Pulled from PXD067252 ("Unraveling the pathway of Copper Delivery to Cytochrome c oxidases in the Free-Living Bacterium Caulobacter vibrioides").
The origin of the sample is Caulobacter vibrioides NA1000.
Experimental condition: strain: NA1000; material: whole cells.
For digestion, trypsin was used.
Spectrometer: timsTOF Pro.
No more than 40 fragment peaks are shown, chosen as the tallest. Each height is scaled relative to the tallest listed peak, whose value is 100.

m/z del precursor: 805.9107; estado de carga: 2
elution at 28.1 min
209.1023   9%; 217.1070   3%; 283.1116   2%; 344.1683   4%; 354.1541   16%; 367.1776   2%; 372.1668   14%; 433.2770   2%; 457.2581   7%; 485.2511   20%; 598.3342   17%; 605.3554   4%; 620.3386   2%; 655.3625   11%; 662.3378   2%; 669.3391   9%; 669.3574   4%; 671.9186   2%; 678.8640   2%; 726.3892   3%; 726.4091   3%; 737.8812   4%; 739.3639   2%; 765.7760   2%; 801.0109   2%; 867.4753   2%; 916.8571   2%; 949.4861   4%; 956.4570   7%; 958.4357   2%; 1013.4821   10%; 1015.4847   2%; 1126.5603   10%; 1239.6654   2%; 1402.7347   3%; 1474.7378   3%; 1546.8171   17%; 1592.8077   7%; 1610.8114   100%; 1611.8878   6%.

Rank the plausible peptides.
HAYLLGASEPLM[Oxidation]HR (firm, 99%)

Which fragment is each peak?
1610.8114 prec; 485.2511 b4; 598.3342 b5; 354.1541 b3-H2O; 372.1668 b3; 655.3625 b6; 1013.4821 y9; 1126.5603 y10; 209.1023 b2; 956.4570 y8; 457.2581 a4; 669.3574 y5; 949.4861 y9-CH4SO; 605.3554 y5-CH4SO; 344.1683 a3; 726.3892 b7; 1402.7347 y12; 620.3386 y11 2+; 1239.6654 y11

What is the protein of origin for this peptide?
Alanine--tRNA ligase (alaS, Q9A5C1), residues 312 to 325.

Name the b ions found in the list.
b2, b3, b4, b5, b6 and b7.

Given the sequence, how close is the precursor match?
Expected m/z 805.9090; deviation +2.1 ppm.

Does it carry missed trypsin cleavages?
No.